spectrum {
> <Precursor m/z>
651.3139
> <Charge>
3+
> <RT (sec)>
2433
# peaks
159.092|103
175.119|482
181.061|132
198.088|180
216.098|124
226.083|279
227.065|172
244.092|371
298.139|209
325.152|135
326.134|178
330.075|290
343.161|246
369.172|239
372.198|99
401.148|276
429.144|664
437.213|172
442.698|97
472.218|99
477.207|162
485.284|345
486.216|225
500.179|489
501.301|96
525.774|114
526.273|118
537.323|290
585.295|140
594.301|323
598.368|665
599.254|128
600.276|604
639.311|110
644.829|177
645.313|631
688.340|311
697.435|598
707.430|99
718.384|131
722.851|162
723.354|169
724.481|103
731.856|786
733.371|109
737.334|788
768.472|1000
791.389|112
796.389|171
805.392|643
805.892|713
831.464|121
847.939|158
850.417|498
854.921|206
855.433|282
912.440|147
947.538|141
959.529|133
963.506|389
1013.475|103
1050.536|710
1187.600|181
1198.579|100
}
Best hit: QDVFSSTHSLLHYFDR - near certain
Modifications: none; Molecular formula: C88H126N24O27; Observed mass: 1950.920 Da
Assignments: 175.119 y_1; 216.098 a_2; 226.083 b_2-H2O; 227.065 b_2-NH3; 244.092 b_2; 325.152 b_3-H2O; 326.134 b_3-NH3; 343.161 b_3; 369.172 y_5++; 437.213 y_3; 442.698 b_8-H2O++; 472.218 b_4-H2O; 486.216 b_9-H2O++; 525.774 y_8++; 526.273 y_8++ 13C; 585.295 y_9-H2O++; 594.301 y_9++; 600.276 y_4; 644.829 y_10++; 645.313 prec-H2O+++; 688.340 y_11++; 722.851 y_12-H2O++; 723.354 y_12-NH3++; 731.856 y_12++; 737.334 y_5; 796.389 y_13-H2O++; 805.392 y_13++; 805.892 y_13++ 13C; 850.417 y_6; 854.921 y_14++; 912.440 y_15++; 963.506 y_7; 1050.536 y_8; 1187.600 y_9; 1198.579 b_11-NH3

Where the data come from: Sample species: Homo sapiens. Sample details: run type: fraction series; strain: Hep3B; material: cells; health: hepatocellular carcinoma; method: Q Exactive, data-dependent LC-MS/MS; fraction: fraction 15. Fragmentation type: HCD.